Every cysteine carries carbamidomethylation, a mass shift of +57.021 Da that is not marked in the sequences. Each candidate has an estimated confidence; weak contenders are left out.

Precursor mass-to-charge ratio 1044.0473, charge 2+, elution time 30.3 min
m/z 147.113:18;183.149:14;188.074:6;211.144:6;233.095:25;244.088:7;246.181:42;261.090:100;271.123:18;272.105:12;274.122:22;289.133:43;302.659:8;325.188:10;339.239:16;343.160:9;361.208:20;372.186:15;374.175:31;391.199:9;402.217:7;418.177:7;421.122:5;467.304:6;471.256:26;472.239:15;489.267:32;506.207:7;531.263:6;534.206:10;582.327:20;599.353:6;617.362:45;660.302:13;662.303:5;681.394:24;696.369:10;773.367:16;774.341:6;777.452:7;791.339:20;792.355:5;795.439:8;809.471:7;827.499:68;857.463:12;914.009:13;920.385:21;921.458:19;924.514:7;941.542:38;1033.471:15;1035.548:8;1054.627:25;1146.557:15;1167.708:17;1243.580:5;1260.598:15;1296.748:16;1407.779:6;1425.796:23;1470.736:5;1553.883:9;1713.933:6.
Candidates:
  MEICKEELLNPIKQDVK - 0.99
Calculated monoisotopic mass: 2086.0802 Da; Share of listed intensity explained: 87%; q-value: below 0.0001; Order not shown by the fragments: M1-E2, P11-I12
Explained peaks: 261.09 is b(2) | 827.50 is y(7) | 617.36 is y(5) | 289.13 is CK internal | 246.18 is y(2) | 941.54 is y(8) | 489.27 is y(4) | 374.18 is b(3) | 471.26 is y(4)-H2O | 233.10 is a(2) | 1054.63 is y(9) | 681.39 is PIKQDV internal | 1425.80 is y(12) | 274.12 is IC internal | 920.39 is b(7) | 582.33 is PIKQD internal | 791.34 is b(6) | 361.21 is y(3) | 921.46 is b(15)^2 | 147.11 is y(1) | 1167.71 is y(10) | 1296.75 is y(11) | 339.24 is PIK internal | 1260.60 is b(10) | 472.24 is y(4)-NH3 | 1033.47 is b(8) | 372.19 is KQD internal | 1146.56 is b(9) | 183.15 is PI-CO internal | 914.01 is y(15)^2 | 857.46 is y(14)^2 | 534.21 is b(4) | 325.19 is LNP internal | 343.16 is QDV internal | 1553.88 is y(13) | 418.18 is CKE internal | 777.45 is y(13)^2 | 924.51 is y(8)-NH3 | 402.22 is ICK internal | 506.21 is a(4) | 211.14 is PI internal | 1407.78 is y(12)-H2O | 599.35 is y(5)-H2O | 1713.93 is y(14) | 531.26 is EICK internal | 662.30 is b(5) | 1470.74 is b(12) | 1243.58 is b(10)-NH3

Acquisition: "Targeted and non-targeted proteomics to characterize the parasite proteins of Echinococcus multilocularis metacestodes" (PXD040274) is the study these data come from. Biological source: Echinococcus multilocularis. Conditions of this sample: material: metacestode vesicle tissue; method: nanoLC C18, Q Exactive, data-dependent label-free. Digestion: trypsin. Ions fragmented via HCD.